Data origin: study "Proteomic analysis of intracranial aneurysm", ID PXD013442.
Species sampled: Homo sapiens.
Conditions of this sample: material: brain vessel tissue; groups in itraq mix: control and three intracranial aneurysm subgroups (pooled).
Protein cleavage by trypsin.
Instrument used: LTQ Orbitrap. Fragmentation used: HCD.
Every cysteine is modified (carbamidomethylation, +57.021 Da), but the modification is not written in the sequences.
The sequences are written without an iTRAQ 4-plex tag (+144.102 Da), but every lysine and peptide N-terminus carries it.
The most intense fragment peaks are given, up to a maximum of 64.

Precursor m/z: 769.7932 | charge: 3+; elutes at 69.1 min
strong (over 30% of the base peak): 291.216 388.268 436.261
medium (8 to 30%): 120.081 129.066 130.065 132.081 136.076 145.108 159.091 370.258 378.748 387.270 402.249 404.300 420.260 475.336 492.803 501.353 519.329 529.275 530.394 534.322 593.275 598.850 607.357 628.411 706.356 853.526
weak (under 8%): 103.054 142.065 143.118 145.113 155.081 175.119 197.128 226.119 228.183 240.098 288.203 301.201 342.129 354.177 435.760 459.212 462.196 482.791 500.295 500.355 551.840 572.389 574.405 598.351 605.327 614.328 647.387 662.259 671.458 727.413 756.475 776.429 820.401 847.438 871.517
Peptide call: LKPEDITQIQPQQLVLR
Confidence in the match: near certain
Calculated monoisotopic mass: 2306.3566 Da; Error: +0.5 ppm; Explained intensity: 40%; Cleavages seen: 11 of 16; Organism: Homo sapiens; Stretches of unproven order: L1-K2, P3-E4, T7-Q8, I9-Q10, P11-Q12
Peak identities: [(145.11, "intact tag"), (175.12, "y1"), (288.20, "y2"), (342.13, "int. PED"), (354.18, "int. QPQ"), (378.75, "b4++"), (387.27, "y3"), (436.26, "b5++"), (459.21, "int. EDIT"), (482.79, "y8-NH3++"), (492.80, "b6++"), (500.36, "y4"), (530.39, "b2"), (534.32, "b7-H2O++"), (598.35, "b8-H2O++"), (598.85, "b8-NH3++"), (607.36, "b8++"), (614.33, "int. KPED"), (628.41, "y5"), (756.48, "b4"), (853.53, "y7"), (871.52, "b5")]